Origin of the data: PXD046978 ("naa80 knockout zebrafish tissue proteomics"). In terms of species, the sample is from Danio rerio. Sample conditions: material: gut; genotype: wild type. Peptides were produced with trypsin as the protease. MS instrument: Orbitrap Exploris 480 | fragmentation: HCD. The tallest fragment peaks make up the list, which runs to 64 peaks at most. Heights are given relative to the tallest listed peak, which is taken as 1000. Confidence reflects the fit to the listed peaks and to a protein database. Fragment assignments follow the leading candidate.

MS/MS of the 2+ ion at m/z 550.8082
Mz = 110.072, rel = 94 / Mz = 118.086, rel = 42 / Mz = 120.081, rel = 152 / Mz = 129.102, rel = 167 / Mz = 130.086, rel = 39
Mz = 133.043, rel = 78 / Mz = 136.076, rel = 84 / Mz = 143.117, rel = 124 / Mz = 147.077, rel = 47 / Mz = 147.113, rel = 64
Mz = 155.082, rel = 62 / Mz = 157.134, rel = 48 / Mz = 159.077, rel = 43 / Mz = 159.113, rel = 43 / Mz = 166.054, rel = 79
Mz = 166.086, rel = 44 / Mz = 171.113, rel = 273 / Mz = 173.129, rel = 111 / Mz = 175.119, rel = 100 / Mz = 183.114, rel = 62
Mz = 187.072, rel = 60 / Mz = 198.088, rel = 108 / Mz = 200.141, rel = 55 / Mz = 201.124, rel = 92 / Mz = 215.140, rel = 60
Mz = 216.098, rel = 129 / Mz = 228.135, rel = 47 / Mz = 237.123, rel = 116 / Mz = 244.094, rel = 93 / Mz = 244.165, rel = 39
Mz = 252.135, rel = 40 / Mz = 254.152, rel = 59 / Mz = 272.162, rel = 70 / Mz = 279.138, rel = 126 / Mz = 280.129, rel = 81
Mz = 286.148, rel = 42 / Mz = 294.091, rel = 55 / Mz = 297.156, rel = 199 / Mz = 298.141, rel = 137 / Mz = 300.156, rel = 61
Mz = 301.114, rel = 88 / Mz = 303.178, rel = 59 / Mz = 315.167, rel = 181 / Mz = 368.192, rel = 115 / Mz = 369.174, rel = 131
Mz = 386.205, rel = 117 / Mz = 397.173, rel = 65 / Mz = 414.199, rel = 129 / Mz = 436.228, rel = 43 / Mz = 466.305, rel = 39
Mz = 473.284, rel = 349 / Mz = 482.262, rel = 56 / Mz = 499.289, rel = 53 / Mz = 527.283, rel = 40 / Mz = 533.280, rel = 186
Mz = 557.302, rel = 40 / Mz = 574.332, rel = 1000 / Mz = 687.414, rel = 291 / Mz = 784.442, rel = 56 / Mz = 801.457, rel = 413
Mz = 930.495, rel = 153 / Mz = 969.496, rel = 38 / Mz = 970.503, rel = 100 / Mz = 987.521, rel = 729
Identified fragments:
mz,ion
175.119,y1 +R
303.178,y2 +Q
473.284,y4 +GL
574.332,y5 +T
687.414,y6 +I
801.457,y7 +N
930.495,y8 +E
987.521,y9 +G
171.113,b2 +IG
300.156,b3 +E
414.199,b4 +N
527.283,b5 +I
286.148,y2-NH3
557.302,y5-NH3
970.503,y9-NH3
397.173,b4-NH3
143.117,a2
272.162,a3
386.205,a4
499.289,a5
159.077,internal TG
187.072,internal GE
200.141,internal NI-CO
215.140,internal IT
216.098,internal EN-CO
228.135,internal NI
244.094,internal EN
301.114,internal GEN
Plausible peptides:
  IGENITGLQR, probability 99%
Formula: C46H81N15O16
Theoretical neutral mass: 1099.5986 Da
Intensity explained: 61%
Cleavages seen: 8 of 9
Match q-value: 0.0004
From protein: Coactosin-like protein (cotl1, Q6PFT7)
Residues: 82-91
Peptide ends: one end was not made by the enzyme